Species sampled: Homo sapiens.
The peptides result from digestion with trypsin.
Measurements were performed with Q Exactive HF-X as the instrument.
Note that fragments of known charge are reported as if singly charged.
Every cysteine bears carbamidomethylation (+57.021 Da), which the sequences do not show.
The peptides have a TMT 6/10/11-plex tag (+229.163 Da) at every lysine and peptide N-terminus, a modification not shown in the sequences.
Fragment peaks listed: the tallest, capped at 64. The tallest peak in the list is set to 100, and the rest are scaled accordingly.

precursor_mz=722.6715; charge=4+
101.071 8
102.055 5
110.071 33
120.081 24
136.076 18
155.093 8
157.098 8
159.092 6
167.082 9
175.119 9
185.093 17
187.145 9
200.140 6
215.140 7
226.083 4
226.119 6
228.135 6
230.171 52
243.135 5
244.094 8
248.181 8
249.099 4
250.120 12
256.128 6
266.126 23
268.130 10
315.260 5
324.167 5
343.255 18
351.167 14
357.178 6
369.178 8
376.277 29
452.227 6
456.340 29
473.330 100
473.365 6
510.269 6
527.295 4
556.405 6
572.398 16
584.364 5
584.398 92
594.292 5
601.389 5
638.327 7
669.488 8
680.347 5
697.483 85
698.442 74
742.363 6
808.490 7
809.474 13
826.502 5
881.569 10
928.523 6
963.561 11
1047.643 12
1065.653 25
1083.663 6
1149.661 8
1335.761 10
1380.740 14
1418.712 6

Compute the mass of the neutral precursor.
2886.657 Da, the result of (m/z minus 1.00728) times 4.

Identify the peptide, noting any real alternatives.
LLQLPSTTIENISVSVHQPQPK
Estimated confidence: very high, 99%

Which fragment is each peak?
y1 (376.277) | y2 (473.330) | y3 (601.389) | y4 (698.442) | y5 (826.502) | y6 (963.561) | y8 (1149.661) | y10 (1335.761) | b1 (343.255) | b2 (456.340) | b3 (584.398) | b4 (697.483) | b6 (881.569) | b8 (1083.663) | y3-NH3 (584.364) | y5-NH3 (809.474) | b8-H2O (1065.653) | a1 (315.260) | a3 (556.405) | a4 (669.488) | PS-CO internal (157.098) | PS-H2O internal (167.082) | PS internal (185.093) | TI-CO internal (187.145) | NI-CO internal (200.140) | TI internal (215.140) | EN-H2O internal (226.083) | QP internal (226.119) | NI internal (228.135) | IE internal (243.135) | EN internal (244.094) | HQ internal (266.126) | SVH internal (324.167) | IEN internal (357.178) | SVHQ internal (452.227) | imm(Q) (101.071) | imm(E) (102.055) | imm(H) (110.071) | cleaved tag (230.171)

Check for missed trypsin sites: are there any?
None were missed.

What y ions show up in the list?
y1, y2, y3, y4, y5, y6, y8 and y10.

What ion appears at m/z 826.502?
The peak at m/z 826.502 is assigned to y5, which represents the last 5 residues (QPQPK), charge 1+.

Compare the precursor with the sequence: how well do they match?
-0.5 ppm, based on a calculated m/z of 722.6719.